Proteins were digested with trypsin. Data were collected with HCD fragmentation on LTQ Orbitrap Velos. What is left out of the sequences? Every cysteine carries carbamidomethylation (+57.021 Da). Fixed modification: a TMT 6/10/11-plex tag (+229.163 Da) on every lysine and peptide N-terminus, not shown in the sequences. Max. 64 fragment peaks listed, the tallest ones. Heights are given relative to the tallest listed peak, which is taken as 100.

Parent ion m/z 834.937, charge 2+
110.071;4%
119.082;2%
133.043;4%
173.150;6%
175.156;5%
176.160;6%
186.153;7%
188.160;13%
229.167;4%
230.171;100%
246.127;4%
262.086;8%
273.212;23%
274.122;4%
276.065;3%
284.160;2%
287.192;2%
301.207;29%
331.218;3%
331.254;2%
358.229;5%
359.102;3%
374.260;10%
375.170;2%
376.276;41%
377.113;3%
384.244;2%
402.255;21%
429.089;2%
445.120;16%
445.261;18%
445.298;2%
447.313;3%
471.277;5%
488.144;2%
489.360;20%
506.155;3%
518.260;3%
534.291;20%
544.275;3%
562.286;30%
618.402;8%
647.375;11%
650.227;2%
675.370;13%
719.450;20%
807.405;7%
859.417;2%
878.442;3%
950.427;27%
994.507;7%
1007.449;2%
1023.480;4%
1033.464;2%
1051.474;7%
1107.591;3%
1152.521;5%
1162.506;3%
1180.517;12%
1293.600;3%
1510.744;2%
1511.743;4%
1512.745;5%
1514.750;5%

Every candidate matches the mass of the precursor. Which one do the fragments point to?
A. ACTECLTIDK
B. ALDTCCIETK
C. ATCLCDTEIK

ATCLCDTEIK, option C. The counts of b and y ions that match are 5 for A, 5 for B and 14 for C.

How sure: 99%
Labelled peaks: y1 +K 376.276, y2 +I 489.360, y3 +E 618.402, y4 +T 719.450, y6 +CD 994.507, y7 +L 1107.591, b1 +A 301.207, b2 +T 402.255, b3 +C 562.286, b4 +L 675.370, b6 +CD 950.427, b7 +T 1051.474, b8 +E 1180.517, b9 +I 1293.600, b2-H2O 384.244, b3-H2O 544.275, b7-H2O 1033.464, b8-H2O 1162.506, a1 273.212, a2 374.260, a3 534.291, a4 647.375, a7 1023.480, a8 1152.521, int(CL-CO) 246.127, int(TC) 262.086, int(CL) 274.122, int(CD) 276.065, int(CDT-H2O) 359.102, int(TCL) 375.170, int(CDT) 377.113, int(CDTE) 506.155, imm C(cam) 133.043, tag ion 230.171